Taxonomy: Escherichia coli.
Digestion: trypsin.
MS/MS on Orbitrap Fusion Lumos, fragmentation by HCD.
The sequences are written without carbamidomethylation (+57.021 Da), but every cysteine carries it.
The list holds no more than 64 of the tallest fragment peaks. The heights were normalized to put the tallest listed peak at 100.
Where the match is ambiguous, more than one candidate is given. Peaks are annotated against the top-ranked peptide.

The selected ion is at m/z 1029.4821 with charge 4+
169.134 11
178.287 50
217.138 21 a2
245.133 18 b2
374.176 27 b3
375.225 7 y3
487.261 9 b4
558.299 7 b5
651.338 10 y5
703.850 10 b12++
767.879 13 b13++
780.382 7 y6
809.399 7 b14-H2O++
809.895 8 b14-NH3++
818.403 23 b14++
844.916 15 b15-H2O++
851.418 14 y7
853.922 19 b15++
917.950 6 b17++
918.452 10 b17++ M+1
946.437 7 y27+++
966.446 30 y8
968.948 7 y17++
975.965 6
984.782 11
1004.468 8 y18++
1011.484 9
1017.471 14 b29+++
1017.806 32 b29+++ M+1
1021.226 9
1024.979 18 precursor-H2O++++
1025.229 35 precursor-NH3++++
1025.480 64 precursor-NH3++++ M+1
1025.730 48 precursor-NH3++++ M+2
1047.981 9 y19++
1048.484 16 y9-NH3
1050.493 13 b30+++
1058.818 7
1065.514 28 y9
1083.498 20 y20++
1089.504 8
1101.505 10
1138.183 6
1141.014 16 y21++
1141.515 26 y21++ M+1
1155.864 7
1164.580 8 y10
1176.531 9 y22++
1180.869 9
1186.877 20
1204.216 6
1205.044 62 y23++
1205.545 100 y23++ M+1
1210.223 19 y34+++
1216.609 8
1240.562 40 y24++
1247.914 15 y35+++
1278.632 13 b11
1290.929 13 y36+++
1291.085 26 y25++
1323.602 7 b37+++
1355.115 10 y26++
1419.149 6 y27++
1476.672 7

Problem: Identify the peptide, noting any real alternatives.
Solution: LMEIAQQQHAQQQTAGADASANNAKDDDVVDAEFEEVK (99%)

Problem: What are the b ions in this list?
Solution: b2, b3, b4, b5, b11, b12, b13, b14, b15, b17, b29, b30 and b37.

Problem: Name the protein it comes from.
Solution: Chaperone protein DnaK (dnaK, P0A6Z0), residues 598 to 635.

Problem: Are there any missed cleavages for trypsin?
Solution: The chain stayed uncut after K25, which makes 1.

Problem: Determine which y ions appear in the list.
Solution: y3, y5, y6, y7, y8, y9, y10, y17, y18, y19, y20, y21, y22, y23, y24, y25, y26, y27, y34, y35 and y36.